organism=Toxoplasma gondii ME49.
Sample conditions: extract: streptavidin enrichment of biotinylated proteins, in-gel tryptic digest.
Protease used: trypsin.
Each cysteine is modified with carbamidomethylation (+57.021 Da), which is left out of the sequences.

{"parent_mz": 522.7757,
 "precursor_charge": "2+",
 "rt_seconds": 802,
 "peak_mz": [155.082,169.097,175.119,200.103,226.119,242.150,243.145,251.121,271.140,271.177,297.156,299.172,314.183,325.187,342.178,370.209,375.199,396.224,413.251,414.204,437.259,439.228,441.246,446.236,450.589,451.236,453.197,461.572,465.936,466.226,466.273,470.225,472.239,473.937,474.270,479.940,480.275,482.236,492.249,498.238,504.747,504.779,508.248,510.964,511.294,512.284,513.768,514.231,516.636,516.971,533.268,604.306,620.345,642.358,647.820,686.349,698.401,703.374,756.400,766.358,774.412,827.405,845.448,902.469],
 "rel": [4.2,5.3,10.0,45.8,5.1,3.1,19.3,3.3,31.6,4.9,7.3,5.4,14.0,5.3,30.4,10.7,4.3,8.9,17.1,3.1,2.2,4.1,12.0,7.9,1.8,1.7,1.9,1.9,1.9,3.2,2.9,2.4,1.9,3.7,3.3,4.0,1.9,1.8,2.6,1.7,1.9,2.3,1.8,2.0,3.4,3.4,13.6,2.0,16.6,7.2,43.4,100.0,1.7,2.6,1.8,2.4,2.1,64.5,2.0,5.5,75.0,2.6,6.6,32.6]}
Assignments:
ion	m/z
y1 +R	175.12
y3 +AE	375.20
y4 +A	446.24
y5 +S	533.27
y6 +A	604.31
y7 +V	703.37
y8 +A	774.41
y9 +A	845.45
y10 +G	902.47
b3 +AAG	200.10
b4 +A	271.14
b5 +A	342.18
b6 +V	441.25
b7 +A	512.28
y7-NH3	686.35
y8-H2O	756.40
a4	243.15
a5	314.18
a6	413.25
p-H2O 2+	513.77
AAV internal	242.15
GAAV internal	299.17
Top hit: AAGAAVASAAER
Probability correct: 99%
Close rivals: n/a
PTMs: none
Elemental formula: C42H73N15O16
Theoretical neutral mass: 1043.5360 Da
Mass error: +0.8 ppm
Matched intensity: 78%
Bond coverage: 9 of 11
Source protein: PLU-1 family protein (TGME49_253750, S8F7G4)
Neutral mass: 1043.537 Da